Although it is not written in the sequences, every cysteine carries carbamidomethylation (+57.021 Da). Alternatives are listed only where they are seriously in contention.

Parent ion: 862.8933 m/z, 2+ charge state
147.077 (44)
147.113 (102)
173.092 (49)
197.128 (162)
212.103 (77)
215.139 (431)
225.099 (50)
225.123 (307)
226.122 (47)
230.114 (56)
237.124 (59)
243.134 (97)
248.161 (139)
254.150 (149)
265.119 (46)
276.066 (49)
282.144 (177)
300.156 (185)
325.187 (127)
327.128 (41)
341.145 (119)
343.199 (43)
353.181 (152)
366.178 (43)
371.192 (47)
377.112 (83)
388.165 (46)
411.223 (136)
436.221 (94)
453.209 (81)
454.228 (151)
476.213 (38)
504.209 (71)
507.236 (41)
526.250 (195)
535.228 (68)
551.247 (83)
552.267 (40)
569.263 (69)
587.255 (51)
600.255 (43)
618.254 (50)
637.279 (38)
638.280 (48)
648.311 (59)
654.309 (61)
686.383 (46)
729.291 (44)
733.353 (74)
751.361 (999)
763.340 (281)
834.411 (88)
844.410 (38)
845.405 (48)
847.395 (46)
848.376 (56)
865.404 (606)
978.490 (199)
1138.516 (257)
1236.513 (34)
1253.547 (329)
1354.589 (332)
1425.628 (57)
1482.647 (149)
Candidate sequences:
- ELGATDCINPQDYTK | 99%
Modified residues: only the fixed ones | Chemical formula: C72H113N19O28S | Theoretical neutral mass: 1723.7723 Da | Share of listed intensity explained: 78% | Cleavages seen: 13 of 14 | Observed mass: 1723.772 Da | Order taken from the database: E1-L2
Ions assigned: 147.113 -> y1; 173.092 -> int(AT); 212.103 -> int(NP); 215.139 -> a2; 225.123 -> b2-H2O; 230.114 -> int(GAT); 237.124 -> int(YT-CO); 243.134 -> b2; 248.161 -> y2; 265.119 -> int(YT); 276.066 -> int(DC); 282.144 -> b3-H2O; 300.156 -> b3; 325.187 -> int(INP); 341.145 -> int(PQD); 343.199 -> a4; 353.181 -> b4-H2O; 371.192 -> b4; 377.112 -> int(TDC); 388.165 -> int(CIN); 411.223 -> y3; 454.228 -> b5-H2O; 504.209 -> int(PQDY); 526.250 -> y4; 637.279 -> y5-NH3; 654.309 -> y5; 729.291 -> b7-H2O; 733.353 -> y6-H2O; 751.361 -> y6; 847.395 -> y7-H2O; 848.376 -> y7-NH3; 865.404 -> y7; 978.490 -> y8; 1138.516 -> y9; 1236.513 -> y10-NH3; 1253.547 -> y10; 1354.589 -> y11; 1425.628 -> y12; 1482.647 -> y13

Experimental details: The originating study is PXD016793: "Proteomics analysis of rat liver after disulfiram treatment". Sample: Rattus norvegicus. Sample details: strain: Sprague-Dawley; material: liver; treatment: disulfiram; dose: 100 mg/kg body weight; medium: standard diet; time: 12 weeks. Digestion of the proteins employed trypsin. Instrument used: Q Exactive. Fragmentation used: HCD.